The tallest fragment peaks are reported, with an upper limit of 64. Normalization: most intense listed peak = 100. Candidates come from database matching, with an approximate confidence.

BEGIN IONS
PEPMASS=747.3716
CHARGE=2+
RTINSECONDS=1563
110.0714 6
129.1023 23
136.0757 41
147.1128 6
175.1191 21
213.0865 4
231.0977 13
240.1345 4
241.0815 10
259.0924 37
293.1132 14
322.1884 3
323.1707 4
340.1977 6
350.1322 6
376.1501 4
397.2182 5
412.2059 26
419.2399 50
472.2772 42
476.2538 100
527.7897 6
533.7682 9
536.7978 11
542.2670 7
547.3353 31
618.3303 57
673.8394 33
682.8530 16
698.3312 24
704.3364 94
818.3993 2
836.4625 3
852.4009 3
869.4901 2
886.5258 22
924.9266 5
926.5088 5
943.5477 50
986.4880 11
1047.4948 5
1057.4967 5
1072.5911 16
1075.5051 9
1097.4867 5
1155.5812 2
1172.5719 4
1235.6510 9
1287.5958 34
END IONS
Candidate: EEYEGPNKKPRF, very strong
Mods: none
Precursor error: -1.6 ppm
Explained intensity: 51%
Cleavages seen: 8 of 11
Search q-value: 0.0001
Order not shown by the fragments: P6-K8, R11-F12
Identified fragments: 136.0757 is immonium Y | 231.0977 is a2 | 241.0815 is b2-H2O | 259.0924 is b2 | 293.1132 is internal EY | 322.1884 is y2 | 340.1977 is internal PNK | 350.1322 is internal YEG | 397.2182 is internal GPNK | 419.2399 is y3 | 472.2772 is y8++ | 527.7897 is y9-H2O++ | 536.7978 is y9++ | 547.3353 is y4 | 618.3303 is y10++ | 682.8530 is y11++ | 886.5258 is y7 | 943.5477 is y8 | 1057.4967 is b9-H2O | 1072.5911 is y9 | 1075.5051 is b9 | 1235.6510 is y10

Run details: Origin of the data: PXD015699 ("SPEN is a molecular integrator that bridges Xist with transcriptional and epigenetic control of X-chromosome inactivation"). Sample source (organism): Mus musculus. Nuclear extracts from 50 million cells, sonication and Benzonase digestion, overnight GFP-trap magnetic agarose immunoprecipitation, five washes. Conditions of this sample: material: nuclear extract; extract: GFP-trap immunoprecipitate. Digestion protease: trypsin. Data were collected with HCD fragmentation on Q Exactive HF-X.